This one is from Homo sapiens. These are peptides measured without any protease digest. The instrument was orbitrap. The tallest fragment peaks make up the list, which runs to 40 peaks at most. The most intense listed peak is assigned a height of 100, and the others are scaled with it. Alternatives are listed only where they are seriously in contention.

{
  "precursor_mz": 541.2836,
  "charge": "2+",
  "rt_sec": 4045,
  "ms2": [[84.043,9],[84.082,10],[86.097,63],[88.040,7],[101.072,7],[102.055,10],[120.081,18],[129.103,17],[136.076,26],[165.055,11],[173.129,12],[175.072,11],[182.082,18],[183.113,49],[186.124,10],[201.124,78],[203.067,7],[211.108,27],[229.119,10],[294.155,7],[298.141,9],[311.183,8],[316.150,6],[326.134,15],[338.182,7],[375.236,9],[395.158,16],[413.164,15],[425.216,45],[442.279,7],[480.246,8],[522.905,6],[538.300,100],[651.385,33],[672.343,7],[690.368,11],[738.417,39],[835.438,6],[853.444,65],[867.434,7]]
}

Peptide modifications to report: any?
No.

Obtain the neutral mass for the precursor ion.
M = (m/z − 1.00728) × 2 = 1080.553 Da.

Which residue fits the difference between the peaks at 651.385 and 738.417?
The gap is 87.032, which matches serine (S), residue mass 87.032.

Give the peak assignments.
y1 +Y 182.082
y2 +R 338.182
y3 +S 425.216
y4 +L 538.300
y5 +L 651.385
y6 +S 738.417
y7 +D 853.444
b2 +EV 229.119
y7-H2O 835.438
b2-H2O 211.108
b3-H2O 326.134
b4-H2O 413.164
a1 102.055
a2 201.124
a3 316.150
internal DS-CO 175.072
internal DS 203.067
imm E-H2O 84.043
imm L/I 86.097
imm D 88.040
imm Y 136.076

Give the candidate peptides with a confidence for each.
  EVDSLLSRY (0.99)

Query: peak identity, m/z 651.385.
m/z 651.385 is labelled y5, which refers to the last 5 residues (LLSRY), charge 1+.

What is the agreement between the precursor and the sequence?
Referenced to the computed m/z of 541.2798, the error is +6.9 ppm.

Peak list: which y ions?
y1, y2, y3, y4, y5, y6 and y7.